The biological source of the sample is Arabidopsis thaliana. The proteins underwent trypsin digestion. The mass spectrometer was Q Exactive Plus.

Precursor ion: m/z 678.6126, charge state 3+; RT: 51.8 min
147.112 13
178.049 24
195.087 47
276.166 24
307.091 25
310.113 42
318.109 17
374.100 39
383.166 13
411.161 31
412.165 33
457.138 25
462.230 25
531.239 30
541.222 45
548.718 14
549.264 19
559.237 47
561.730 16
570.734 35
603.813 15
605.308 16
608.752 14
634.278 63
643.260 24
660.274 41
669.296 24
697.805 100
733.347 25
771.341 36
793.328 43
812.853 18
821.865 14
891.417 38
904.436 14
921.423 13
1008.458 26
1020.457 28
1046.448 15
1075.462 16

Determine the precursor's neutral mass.
2032.816 Da, calculated as (m/z − 1.00728) × 3.

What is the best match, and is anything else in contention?
EDM(+15.99)TFGAEESKDESGETR (99%)

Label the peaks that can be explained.
- 276.17: y2
- 374.10: b3-H2O
- 462.23: y4
- 549.26: y5
- 669.30: y12^2+
- 697.81: y13^2+
- 771.34: y14^2+
- 793.33: y7
- 812.85: y15-H2O^2+
- 821.87: y15^2+
- 921.42: y8
- 1008.46: y9

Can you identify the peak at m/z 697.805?
Identity of m/z 697.805: y13^2+ - the last 13 residues (GAEESKDESGETR), charge 2+.

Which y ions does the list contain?
y2, y4, y5, y7, y8, y9, y12, y13, y14 and y15.